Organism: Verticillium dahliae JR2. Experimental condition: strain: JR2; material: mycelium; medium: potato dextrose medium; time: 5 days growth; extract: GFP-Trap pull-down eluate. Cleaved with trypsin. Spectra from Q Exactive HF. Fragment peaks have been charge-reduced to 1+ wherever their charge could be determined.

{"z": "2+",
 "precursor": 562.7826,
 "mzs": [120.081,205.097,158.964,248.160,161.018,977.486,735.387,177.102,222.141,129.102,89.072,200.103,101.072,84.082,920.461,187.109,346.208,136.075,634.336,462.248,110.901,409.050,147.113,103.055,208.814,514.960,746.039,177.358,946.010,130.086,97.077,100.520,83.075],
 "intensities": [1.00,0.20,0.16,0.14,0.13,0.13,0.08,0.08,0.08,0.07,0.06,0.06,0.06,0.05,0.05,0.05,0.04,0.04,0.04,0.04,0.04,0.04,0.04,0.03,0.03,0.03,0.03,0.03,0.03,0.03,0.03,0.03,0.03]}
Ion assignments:
- y1 +K, 147.113
- y2 +T, 248.160
- y4 +DV, 462.248
- y6 +TA, 634.336
- y7 +T, 735.387
- y10 +GGA, 920.461
- y11 +G, 977.486
- b2 +FG, 205.097
- y1-H2O, 129.102
- y1-NH3, 130.086
- a2, 177.102
- imm(K-NH3), 84.082
- imm(F), 120.081
Possible sequences:
* FGGGATTADVTK (almost certain, 99%)
Theoretical neutral mass: 1123.5510 Da | Mass error: -0.3 ppm | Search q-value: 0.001 | Measured neutral mass: 1123.551 Da | Residues whose order the peaks leave open: G3-A5, T7-A8, D9-V10